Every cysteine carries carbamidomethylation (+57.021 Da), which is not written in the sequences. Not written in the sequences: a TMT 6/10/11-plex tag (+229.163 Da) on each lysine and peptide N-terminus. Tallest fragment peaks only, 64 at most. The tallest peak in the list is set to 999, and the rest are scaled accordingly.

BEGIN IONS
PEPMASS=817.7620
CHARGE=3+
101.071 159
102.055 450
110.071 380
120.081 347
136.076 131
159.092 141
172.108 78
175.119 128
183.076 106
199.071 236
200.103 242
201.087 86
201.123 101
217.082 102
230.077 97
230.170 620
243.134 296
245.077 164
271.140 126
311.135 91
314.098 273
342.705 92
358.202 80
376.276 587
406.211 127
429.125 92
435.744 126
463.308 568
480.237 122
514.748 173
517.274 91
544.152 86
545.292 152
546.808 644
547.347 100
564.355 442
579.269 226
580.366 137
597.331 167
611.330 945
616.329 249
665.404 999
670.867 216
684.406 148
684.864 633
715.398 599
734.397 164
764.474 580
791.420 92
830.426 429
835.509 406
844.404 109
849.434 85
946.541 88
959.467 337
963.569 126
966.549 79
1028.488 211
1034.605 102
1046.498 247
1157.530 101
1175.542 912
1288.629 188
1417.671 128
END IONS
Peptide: WEAVDESELEAQAVTTSK
P(correct): 99%
PTMs: only the fixed ones; Elemental formula: C101[13C]8H173N23[15N]2O38; Monoisotopic mass: 2450.2582 Da; Intensity explained: 63%; Bonds covered: 16 of 17; Neutral mass: 2450.264 Da; Residues whose order the peaks leave open: W1-E2
Ion assignments: 101.071 is imm(Q), 102.055 is imm(E), 159.092 is imm(W), 172.108 is internal-AQ-CO, 183.076 is internal-EA-H2O, 199.071 is internal-ES-H2O, 200.103 is internal-AQ, 201.087 is internal-EA, 201.123 is internal-VT, 217.082 is internal-ES, 230.170 is intact tag, 243.134 is internal-EL, 245.077 is internal-DE, 271.140 is internal-AQA, 376.276 is y1, 463.308 is y2, 545.292 is b2, 564.355 is y3, 616.329 is b3, 665.404 is y4, 715.398 is b4, 764.474 is y5, 830.426 is b5, 835.509 is y6, 946.541 is y7-NH3, 959.467 is b6, 963.569 is y7, 1028.488 is b7-H2O, 1034.605 is y8, 1046.498 is b7, 1157.530 is b8-H2O, 1175.542 is b8, 1288.629 is b9, 1417.671 is b10

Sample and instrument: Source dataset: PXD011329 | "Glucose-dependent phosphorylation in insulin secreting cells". The sample was obtained from Rattus norvegicus. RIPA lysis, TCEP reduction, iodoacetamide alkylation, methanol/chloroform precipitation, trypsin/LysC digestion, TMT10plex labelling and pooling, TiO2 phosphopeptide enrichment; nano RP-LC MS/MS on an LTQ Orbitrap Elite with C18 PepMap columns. Conditions of this sample: strain: INS-1E; material: cell lysate; medium: Krebs-Ringer bicarbonate HEPES buffer; extract: TiO2 phosphopeptide-enriched; multiplexed conditions: high glucose 16.7 mM and low glucose 2.5 mM at 5, 30 and 60 min. The digestion used trypsin. Instrument of acquisition: LTQ Orbitrap Elite.